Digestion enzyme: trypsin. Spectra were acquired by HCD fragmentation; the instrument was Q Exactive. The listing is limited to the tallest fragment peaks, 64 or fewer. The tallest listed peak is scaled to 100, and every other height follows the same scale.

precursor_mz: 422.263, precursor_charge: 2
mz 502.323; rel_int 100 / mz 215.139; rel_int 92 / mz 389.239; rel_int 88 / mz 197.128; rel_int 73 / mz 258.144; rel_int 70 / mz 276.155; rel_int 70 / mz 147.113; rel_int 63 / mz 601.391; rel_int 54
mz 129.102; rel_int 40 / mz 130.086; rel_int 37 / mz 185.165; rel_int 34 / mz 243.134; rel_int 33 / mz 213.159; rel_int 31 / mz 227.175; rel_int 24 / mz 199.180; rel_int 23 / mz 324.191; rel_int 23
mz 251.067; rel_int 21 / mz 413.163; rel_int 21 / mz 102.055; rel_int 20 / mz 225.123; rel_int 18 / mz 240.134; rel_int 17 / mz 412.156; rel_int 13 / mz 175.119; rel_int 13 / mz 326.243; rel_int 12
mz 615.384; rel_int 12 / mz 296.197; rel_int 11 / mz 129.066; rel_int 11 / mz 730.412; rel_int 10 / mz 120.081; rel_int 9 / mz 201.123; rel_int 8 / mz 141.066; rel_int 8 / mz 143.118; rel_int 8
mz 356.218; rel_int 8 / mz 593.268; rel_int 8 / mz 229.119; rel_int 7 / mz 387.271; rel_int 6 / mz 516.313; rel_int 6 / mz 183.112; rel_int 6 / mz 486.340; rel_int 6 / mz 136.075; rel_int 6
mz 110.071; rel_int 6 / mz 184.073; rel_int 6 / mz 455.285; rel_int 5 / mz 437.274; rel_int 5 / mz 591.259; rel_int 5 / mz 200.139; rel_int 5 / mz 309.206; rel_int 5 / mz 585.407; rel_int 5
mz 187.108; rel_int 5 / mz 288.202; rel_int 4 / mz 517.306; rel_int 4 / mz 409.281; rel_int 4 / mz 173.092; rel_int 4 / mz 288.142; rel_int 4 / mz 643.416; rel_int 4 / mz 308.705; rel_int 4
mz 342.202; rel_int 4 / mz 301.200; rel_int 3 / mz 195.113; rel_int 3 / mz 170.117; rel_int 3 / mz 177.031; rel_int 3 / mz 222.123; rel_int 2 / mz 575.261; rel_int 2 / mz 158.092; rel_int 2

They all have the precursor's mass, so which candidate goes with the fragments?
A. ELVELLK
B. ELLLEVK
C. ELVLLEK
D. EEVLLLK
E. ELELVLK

The answer is ELVLLEK, option C.

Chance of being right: 95%
Identified fragments:
y1: 147.113
y2: 276.155
y3: 389.239
y4: 502.323
y5: 601.391
y5(2+): 301.200
b2: 243.134
b3: 342.202
b4: 455.285
y1-H2O: 129.102
y1-NH3: 130.086
y2-H2O: 258.144
b2-H2O: 225.123
b3-H2O: 324.191
b4-H2O: 437.274
a1: 102.055
a2: 215.139
int LV-CO: 185.165
int LL-CO: 199.180
int LV: 213.159
int LL: 227.175
int LVL: 326.243
int LLE: 356.218